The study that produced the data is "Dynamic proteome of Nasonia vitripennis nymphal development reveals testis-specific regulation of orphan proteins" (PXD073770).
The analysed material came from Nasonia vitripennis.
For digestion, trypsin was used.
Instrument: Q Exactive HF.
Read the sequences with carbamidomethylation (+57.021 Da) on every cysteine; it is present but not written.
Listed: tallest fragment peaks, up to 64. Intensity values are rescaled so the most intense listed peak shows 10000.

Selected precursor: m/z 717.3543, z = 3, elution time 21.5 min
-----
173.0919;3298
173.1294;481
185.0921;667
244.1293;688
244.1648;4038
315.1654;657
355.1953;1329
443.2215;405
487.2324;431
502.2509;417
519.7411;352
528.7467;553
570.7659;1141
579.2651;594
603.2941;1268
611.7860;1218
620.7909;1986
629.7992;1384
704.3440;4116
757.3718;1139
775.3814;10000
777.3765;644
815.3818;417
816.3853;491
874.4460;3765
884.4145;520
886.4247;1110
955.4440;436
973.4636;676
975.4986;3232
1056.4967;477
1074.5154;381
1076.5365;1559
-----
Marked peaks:
y7: 775.38
y6: 704.34
y2: 244.16
y8: 874.45
b2: 173.09
y9: 975.50
y10: 1076.54
b13-H2O²⁺: 629.80
y3-H2O: 355.20
y5: 603.29
y7-H2O: 757.37
b9: 886.42
b3: 244.13
b10: 973.46
b4: 315.17
b12-H2O²⁺: 579.27
b11-H2O²⁺: 528.75
b17-NH3²⁺: 816.39
b11-H2O: 1056.50
b10-H2O: 955.44
b10²⁺: 487.23
y4: 502.25
b8: 815.38
b5: 443.22
b11: 1074.52
Putative peptide: TAAAQKEDASTTTVATTEEPK (0.99)
Modified residues: none | Monoisotopic mass: 2149.0386 Da | Mass error: +1.1 ppm | Matched intensity: 86% | Bonds covered: 15 of 20 | Protein: Peroxin-19 (100122352, A0A7M7GCY9) | Residues: 33-53 | Taxon: Nasonia vitripennis | Measured neutral mass: 2149.041 Da | Residues the ladder does not order: T1-A2, K6-D8, P20-K21